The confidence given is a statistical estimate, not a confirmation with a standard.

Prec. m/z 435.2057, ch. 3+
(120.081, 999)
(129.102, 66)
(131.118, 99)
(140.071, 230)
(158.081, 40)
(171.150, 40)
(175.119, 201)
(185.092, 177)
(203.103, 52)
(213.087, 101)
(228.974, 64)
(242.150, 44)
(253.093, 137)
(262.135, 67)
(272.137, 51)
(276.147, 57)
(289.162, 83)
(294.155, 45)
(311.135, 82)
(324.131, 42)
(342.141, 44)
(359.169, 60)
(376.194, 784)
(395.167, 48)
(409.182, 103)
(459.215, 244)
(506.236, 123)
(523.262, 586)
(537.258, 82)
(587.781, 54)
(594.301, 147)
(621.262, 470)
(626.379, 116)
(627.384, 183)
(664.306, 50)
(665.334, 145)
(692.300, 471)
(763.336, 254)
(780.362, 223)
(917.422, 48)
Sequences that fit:
1. ETGVHDAAFSNR - confident
Modifications: none; Molecular formula: C54H82N18O20; Share of listed intensity explained: 83%; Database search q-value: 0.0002; Order not shown by the fragments: G3-V4
What each peak is: 120.08 imm(F), 376.19 y3, 523.26 y4, 692.30 b7-H2O, 621.26 b6-H2O, 763.34 b8-H2O, 459.22 y8^2+, 780.36 y7, 175.12 y1, 594.30 y5, 665.33 y6, 253.09 internal HD, 506.24 b5-H2O, 409.18 internal GVHD, 213.09 b2-H2O, 289.16 y2, 537.26 y10^2+, 311.14 b6-H2O^2+, 262.14 y4^2+, 359.17 y3-NH3, 587.78 y11^2+, 203.10 a2, 272.14 y2-NH3, 395.17 internal HDAA, 917.42 y8, 294.16 internal GVH, 324.13 internal HDA

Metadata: Sample conditions: organism: Metallosphaera javensis; material: whole cells; treatment: none (host monoculture). Enzyme used for proteolysis: trypsin. For these measurements the instrument was Orbitrap Exploris 480 and fragmentation was done by HCD.